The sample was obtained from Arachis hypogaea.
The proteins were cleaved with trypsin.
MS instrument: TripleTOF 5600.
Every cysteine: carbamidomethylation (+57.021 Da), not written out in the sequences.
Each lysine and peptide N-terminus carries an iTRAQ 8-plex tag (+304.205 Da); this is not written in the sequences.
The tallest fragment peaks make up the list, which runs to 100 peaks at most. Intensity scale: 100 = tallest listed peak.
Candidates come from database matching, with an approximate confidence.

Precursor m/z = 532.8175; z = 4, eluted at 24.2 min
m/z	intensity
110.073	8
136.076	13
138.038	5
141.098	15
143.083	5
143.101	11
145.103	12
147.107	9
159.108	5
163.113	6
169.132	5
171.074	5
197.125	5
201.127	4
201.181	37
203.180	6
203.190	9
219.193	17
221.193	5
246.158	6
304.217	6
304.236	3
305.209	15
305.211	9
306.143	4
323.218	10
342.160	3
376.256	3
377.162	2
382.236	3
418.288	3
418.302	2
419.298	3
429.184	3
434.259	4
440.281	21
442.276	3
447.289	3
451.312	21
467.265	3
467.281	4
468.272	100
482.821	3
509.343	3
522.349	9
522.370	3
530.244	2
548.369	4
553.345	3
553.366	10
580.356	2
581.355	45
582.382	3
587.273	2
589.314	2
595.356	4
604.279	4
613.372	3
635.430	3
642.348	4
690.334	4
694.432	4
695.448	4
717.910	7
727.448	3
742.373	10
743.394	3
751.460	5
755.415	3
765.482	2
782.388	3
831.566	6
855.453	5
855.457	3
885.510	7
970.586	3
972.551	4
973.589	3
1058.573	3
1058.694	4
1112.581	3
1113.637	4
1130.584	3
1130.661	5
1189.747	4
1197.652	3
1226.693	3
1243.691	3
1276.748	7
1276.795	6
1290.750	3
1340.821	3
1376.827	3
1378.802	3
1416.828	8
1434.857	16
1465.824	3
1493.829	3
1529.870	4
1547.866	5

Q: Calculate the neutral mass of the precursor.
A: 2127.241 Da, obtained as 4 × (m/z − 1.00728).

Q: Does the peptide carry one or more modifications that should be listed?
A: Negative.

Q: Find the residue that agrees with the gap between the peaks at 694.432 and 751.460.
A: With a residue mass of 57.021, glycine (G) matches the gap of 57.028.

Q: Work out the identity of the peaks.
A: imm(Y) = 136.08, int(PV-CO) = 169.13, int(PV) = 197.13, whole tag = 305.21, a1+ = 440.28, y1+ = 451.31, b1+ = 468.27, y2+ = 522.35, a2+ = 553.37, b2+ = 581.36, y3+ = 635.43, b3+ = 694.43, y11++ = 717.91, b4+ = 751.46, y5+ = 831.57, y7+ = 1058.69, y8+ = 1189.75, y9+ = 1276.80, y11-H2O+ = 1416.83, y11+ = 1434.86, b11+ = 1493.83

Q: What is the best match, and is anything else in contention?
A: YLLGTSMARPVIAK
Confidence: confident, 99%
Close rivals: none close

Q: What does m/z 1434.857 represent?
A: m/z 1434.857, ion y11+, the last 11 residues (GTSMARPVIAK), charge 1+.